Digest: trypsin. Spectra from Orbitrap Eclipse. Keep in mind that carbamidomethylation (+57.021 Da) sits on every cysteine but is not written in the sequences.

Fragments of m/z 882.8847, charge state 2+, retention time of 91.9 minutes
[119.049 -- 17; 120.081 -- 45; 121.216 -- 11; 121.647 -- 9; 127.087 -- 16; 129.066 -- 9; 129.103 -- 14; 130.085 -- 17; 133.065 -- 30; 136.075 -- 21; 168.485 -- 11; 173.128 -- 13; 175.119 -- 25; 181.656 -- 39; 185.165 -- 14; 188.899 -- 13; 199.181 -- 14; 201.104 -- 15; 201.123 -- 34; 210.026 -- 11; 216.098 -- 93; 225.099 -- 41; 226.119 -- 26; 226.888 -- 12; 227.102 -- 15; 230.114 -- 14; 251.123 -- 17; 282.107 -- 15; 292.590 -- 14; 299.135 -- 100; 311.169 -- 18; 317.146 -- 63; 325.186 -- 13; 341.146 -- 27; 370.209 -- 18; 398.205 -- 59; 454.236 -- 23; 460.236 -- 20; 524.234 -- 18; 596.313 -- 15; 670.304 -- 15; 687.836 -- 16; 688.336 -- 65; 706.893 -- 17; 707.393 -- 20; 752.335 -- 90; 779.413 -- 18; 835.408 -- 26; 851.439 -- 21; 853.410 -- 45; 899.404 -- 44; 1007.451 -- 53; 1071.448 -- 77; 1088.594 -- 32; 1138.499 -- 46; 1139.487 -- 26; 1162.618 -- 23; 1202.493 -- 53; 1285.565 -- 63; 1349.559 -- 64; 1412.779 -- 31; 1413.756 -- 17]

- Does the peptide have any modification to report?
  Yes. Modification(s): oxidation on M12.

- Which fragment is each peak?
  524.234 y4; 752.335 y6 +PM; 899.404 y7 +F; 1071.448 y9 +GD; 1202.493 y10 +M; 1349.559 y11 +F; 216.098 b2 +SQ; 317.146 b3 +T; 129.103 y1-H2O; 130.085 y1-NH3; 688.336 y6-CH4SO; 835.408 y7-CH4SO; 1007.451 y9-CH4SO; 1138.499 y10-CH4SO; 1285.565 y11-CH4SO; 299.135 b3-H2O; 398.205 b4-H2O; 120.081 F immonium

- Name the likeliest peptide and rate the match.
  SQTVFMGDFPMM(ox)TEK
How sure: strong
Lower-ranked matches: SQTVFMGDFPM(ox)MTEK (very weak)
The site of the modification is ambiguous.

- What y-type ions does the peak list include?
  y4, y6, y7, y9, y10 and y11.

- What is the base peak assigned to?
  What appears at m/z 299.135 is b3-H2O, namely the first 3 residues (SQT), charge 1+ after loss of water.

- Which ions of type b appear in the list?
  b2 and b3.

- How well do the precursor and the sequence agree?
  Since the calculated m/z is 882.8857, the error works out to -1.1 ppm.